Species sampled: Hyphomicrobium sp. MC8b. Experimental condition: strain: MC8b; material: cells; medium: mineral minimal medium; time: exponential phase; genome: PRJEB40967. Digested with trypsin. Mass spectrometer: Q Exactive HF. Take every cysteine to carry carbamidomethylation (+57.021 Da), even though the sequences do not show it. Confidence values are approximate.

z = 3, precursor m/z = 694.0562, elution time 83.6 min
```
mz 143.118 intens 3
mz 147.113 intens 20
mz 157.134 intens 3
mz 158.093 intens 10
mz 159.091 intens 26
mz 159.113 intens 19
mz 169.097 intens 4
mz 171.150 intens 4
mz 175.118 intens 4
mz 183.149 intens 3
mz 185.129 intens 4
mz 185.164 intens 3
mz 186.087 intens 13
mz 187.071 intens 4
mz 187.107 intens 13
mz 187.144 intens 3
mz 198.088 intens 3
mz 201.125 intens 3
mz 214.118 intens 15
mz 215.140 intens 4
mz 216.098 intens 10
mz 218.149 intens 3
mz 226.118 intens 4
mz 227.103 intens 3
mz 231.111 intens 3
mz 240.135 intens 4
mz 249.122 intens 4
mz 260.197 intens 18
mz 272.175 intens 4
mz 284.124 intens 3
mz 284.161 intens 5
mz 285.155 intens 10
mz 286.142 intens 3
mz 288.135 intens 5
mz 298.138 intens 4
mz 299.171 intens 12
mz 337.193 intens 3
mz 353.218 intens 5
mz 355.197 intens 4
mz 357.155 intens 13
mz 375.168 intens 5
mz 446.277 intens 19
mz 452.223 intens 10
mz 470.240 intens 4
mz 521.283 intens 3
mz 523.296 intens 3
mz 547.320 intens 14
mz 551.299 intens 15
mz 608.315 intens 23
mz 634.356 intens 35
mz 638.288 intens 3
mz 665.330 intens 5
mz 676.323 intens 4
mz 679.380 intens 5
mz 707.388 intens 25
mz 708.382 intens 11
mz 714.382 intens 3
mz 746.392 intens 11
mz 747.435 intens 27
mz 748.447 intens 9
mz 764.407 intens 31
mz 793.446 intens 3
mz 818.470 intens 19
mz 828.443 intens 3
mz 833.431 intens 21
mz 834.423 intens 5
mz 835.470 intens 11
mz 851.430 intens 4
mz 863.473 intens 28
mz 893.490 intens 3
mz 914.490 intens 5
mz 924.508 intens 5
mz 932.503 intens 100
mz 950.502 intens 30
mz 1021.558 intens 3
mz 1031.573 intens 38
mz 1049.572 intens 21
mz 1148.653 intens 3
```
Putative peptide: VSGGLHGVGVSVVNALSTWLK, probability 0.99
PTMs: none
Calculated mass: 2079.1477 Da
Bonds covered: 16 of 20
Measured neutral mass: 2079.147 Da
Order not shown by the fragments: V1-S2, G3-H6
Fragment ions: y1 at 147.113, internal-AL-28 at 157.134, internal-NA-28 at 158.093, imm. W at 159.091, a2 at 159.113, b2-18 at 169.097, internal-AL at 185.129, internal-NA at 186.087, b2 at 187.107, internal-LS at 201.125, internal-VN at 214.118, b3-18 at 226.118, y2 at 260.197, internal-VNA at 285.155, internal-TW at 288.135, internal-NAL at 299.171, internal-STW-18 at 357.155, internal-STW at 375.168, y3 at 446.277, a6 at 523.296, y4 at 547.320, b6 at 551.299, b7 at 608.315, y5 at 634.356, b8 at 707.388, b9-18 at 746.392, y6 at 747.435, b9 at 764.407, y7 at 818.470, b10 at 863.473, y8 at 932.503, b11 at 950.502, y9 at 1031.573, b12 at 1049.572, b13 at 1148.653